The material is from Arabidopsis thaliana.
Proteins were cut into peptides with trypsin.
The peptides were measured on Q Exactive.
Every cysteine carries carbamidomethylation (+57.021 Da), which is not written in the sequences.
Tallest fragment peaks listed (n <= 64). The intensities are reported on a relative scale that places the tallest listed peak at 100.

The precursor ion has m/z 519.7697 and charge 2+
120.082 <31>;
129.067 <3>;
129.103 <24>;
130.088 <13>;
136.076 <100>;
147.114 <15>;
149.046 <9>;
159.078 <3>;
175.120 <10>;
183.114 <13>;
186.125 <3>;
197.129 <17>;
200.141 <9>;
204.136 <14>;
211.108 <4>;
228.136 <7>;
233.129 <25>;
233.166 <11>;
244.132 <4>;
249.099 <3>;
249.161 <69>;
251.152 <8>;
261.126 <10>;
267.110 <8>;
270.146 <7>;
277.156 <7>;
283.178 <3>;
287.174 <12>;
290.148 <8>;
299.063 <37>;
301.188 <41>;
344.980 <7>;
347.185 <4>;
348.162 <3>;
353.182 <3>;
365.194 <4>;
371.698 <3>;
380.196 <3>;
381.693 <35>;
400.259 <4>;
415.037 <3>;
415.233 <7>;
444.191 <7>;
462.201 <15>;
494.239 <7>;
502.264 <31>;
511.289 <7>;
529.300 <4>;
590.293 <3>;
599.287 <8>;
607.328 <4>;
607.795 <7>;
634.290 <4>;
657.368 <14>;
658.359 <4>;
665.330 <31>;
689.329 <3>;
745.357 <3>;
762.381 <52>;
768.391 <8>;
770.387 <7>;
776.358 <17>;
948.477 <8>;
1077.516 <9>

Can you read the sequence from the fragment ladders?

Precursor record: m/z 519.7697 | charge 2+ | neutral mass 1037.525 Da.

The y series goes from the C-terminus, and its starting value is water plus a proton (19.018):
y1 147.114: +128.096 = K
y2 204.136: +57.022 = G
y3 301.188: +97.052 = P
y4 415.233: +114.045 = N
y5 502.264: +87.031 = S
y6 665.330: +163.066 = Y
y7 762.381: +97.051 = P
Delta mass, final y ion to intact peptide (MH+): 276.15 = perhaps L/I + Y (order unknown)

What the steps support is {276.15}PYSNPGK; they leave the rest open.

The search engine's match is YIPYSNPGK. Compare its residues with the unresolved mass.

276.15: YI, 276.147 by calculation
Peptide mass: 1037.518 Da (calculated).

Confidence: very high, 99%
Annotation: 129.103 y1-H2O | 130.088 y1-NH3 | 136.076 imm(Y) | 147.114 y1 | 186.125 y2-H2O | 204.136 y2 | 233.129 int(PY-CO) | 249.161 a2 | 261.126 int(PY) | 277.156 b2 | 283.178 y3-H2O | 301.188 y3 | 381.693 y7²⁺ | 415.233 y4 | 462.201 int(PYSN) | 502.264 y5 | 665.330 y6 | 745.357 y7-NH3 | 762.381 y7